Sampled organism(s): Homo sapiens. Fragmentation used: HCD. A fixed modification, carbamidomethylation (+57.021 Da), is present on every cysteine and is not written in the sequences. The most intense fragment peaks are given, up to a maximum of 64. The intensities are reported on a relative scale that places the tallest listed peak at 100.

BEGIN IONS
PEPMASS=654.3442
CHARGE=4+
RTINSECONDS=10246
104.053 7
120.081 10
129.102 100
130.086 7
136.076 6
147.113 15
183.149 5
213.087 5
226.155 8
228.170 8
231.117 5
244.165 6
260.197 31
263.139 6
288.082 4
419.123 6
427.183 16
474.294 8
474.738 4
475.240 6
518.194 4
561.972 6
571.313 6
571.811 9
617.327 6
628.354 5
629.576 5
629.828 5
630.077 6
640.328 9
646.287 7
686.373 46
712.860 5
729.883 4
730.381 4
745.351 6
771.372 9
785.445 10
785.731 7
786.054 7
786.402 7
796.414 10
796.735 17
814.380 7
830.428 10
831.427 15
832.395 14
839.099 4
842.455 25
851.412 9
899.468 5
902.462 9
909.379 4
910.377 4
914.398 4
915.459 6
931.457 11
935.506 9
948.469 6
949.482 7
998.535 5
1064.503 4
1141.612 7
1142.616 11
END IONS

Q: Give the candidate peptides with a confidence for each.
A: VKGDMDVSVPKVEGEMKVPDVDIK
Estimated probability: 99%

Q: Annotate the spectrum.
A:
- 104.053: immonium M
- 129.102: y1-H2O
- 130.086: y1-NH3
- 147.113: y1
- 213.087: PD internal
- 226.155: PK internal
- 228.170: b2
- 260.197: y2
- 419.123: GDMD internal
- 427.183: PDVD internal
- 474.294: y4
- 561.972: y15+++
- 571.313: y5-H2O
- 629.576: y23++++
- 629.828: y23++++ isotope
- 630.077: y23++++ 2nd isotope
- 640.328: PKVEGE internal
- 646.287: b6
- 686.373: y6
- 712.860: b14-NH3++
- 729.883: y13++
- 730.381: y13++ isotope
- 745.351: b7
- 785.445: y7
- 785.731: b22+++
- 814.380: b8-H2O
- 832.395: b8
- 839.099: y23+++
- 842.455: y15++
- 851.412: b16++
- 915.459: b17++
- 931.457: b9
- 935.506: y17++